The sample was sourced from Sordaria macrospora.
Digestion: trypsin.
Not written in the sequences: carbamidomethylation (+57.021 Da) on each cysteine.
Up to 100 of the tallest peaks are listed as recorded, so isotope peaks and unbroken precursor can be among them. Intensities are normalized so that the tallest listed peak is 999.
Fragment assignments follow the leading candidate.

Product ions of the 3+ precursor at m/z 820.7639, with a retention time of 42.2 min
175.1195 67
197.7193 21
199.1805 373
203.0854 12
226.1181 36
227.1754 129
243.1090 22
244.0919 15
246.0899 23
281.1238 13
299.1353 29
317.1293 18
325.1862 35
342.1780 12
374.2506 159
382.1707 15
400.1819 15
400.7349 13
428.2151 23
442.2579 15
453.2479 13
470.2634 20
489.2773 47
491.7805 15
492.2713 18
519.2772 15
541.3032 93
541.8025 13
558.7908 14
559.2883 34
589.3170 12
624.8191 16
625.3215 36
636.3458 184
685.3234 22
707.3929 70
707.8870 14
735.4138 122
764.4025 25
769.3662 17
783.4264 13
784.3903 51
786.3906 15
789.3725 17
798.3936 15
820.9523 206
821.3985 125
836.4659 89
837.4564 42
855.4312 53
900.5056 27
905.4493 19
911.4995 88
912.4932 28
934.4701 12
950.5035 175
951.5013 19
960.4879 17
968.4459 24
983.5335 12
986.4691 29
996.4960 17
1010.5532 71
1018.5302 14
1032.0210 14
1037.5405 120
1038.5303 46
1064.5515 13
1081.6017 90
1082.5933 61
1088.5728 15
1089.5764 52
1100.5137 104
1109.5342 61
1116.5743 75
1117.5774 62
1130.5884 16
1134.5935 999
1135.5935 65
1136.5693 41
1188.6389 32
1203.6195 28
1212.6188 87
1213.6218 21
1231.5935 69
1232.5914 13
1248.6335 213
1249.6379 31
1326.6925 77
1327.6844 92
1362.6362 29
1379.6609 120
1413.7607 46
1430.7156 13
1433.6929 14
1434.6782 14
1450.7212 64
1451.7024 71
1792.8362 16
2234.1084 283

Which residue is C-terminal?
That is arginine (R).

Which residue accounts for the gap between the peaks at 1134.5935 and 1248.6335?
Measured gap 114.0400 versus residue mass 114.0429: a match to asparagine (N).

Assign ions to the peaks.
  175.1195 y1
  199.1805 a2
  203.0854 int(AM)
  227.1754 b2
  243.1090 int(NQ)
  244.0919 int(GDA)
  246.0899 int(MN)
  281.1238 int(NPS-18)
  299.1353 int(NPS)
  317.1293 int(AMN)
  342.1780 int(NQV)
  374.2506 y3
  400.1819 int(PSNT)
  470.2634 b5
  489.2773 y4
  519.2772 y9^2
  541.3032 b6
  558.7908 y10-18^2
  559.2883 y10-17^2
  624.8191 y11^2
  636.3458 y5
  735.4138 y6
  783.4264 b8
  836.4659 y7
  911.4995 b9
  950.5035 y8
  951.5013 y8 13C
  960.4879 y17^2
  1010.5532 b10
  1037.5405 y9
  1081.6017 b11
  1116.5743 y10-18
  1117.5774 y10-18 13C
  1134.5935 y10
  1135.5935 y10 13C
  1231.5935 y11-17
  1232.5914 y11-17 13C
  1248.6335 y11
  1249.6379 y11 13C
  1326.6925 b13
  1327.6844 b13 13C
  1362.6362 y12-17
  1379.6609 y12
  1433.6929 y13-17
  1450.7212 y13
  2234.1084 y21

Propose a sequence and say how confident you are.
LIGDAAKNQVAMNPSNTVFDAKR - 0.99